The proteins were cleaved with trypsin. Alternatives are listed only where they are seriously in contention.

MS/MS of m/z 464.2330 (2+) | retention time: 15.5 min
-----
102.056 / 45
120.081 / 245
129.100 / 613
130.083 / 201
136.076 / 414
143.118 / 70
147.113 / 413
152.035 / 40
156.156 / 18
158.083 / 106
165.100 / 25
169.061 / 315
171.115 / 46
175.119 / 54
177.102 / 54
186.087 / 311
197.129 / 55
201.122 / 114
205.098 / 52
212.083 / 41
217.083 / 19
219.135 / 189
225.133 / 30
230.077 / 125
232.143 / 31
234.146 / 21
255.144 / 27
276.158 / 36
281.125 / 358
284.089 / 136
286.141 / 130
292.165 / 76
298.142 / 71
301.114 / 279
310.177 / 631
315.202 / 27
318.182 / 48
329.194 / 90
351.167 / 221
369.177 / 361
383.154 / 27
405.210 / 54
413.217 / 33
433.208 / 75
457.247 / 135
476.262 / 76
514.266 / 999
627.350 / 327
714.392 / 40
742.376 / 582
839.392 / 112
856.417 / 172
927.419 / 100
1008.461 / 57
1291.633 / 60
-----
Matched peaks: y1 147.113 | y2 310.177 | y3 457.247 | y4 514.266 | y5 627.350 | y6 742.376 | y7 856.417 | b2 186.087 | b3 301.114 | y1-18 129.100 | y2-18 292.165 | y7-17 839.392 | b2-17 169.061 | b3-17 284.089 | internal GF-28 177.102 | internal GF 205.098 | internal ND 230.077 | internal DIG 286.141 | internal IGF 318.182 | internal DIGF 433.208 | Imm-F 120.081 | Imm-Y 136.076
Top hit: ANDIGFYK
Probability: 0.99
Runners-up: none found
Modifications: none
Matched intensity: 69%
Bond coverage: 7 of 7
Residues whose order the peaks leave open: none